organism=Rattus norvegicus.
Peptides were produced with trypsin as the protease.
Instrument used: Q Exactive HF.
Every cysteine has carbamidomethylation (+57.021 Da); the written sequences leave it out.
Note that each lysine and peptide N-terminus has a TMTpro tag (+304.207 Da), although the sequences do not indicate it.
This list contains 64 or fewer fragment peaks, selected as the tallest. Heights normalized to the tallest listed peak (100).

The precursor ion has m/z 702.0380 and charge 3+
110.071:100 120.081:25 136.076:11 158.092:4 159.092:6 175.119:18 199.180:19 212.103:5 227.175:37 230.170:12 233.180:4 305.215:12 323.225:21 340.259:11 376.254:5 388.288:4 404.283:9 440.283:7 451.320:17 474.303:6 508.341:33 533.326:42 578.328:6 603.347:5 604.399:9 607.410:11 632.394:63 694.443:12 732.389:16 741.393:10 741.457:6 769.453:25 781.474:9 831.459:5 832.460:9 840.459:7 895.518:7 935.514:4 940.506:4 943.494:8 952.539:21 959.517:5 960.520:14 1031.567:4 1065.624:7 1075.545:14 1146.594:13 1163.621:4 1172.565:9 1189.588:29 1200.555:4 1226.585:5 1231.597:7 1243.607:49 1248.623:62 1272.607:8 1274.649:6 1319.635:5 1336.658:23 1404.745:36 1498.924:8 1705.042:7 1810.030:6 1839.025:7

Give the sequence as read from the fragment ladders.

The 3+ precursor at m/z 702.0380 corresponds to a neutral mass of 2103.092 Da.

For the y series, read from the C-terminus and start from water plus a proton (19.018):
y1 175.119: +156.101 = R
y 474.303: +299.184 = a gap that this step does not resolve
y 603.347: +129.044 = E
y 732.389: +129.042 = E
y 831.459: +99.070 = V
y 959.517: +128.058 = Q
MH+ minus the last y ion: 1144.58 = a gap that this step does not resolve

With a proton (1.007) as the starting point, the b ladder from the N-terminus reads:
b1 404.283: +403.276 = V with the terminal +304.21
b2 533.326: +129.043 = E
b3 632.394: +99.068 = V
b4 769.453: +137.059 = H

b 769.453 plus y 959.517 differs from the neutral mass plus two protons by 376.14 = a gap that this step does not resolve

Result: VEVH[gap 376.14]QVEE[gap 299.184]R, incomplete where a mass is shown.

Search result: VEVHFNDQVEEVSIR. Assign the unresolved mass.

The gap of 376.14 is FND, calculated 376.138.
The gap of 299.184 is VSI, calculated 299.185.
Calculated mass 2103.092 Da; observed 2103.092 Da.

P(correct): 0.99
Annotated peaks: 110.07: imm H, 632.39: b3, 533.33: b2, 769.45: b4, 120.08: imm F, 175.12: y1, 732.39: y6, 305.22: tag ion, 404.28: b1, 604.40: a3, 474.30: y4, 741.46: a4, 959.52: y8, 603.35: y5, 831.46: y7, 158.09: y1-NH3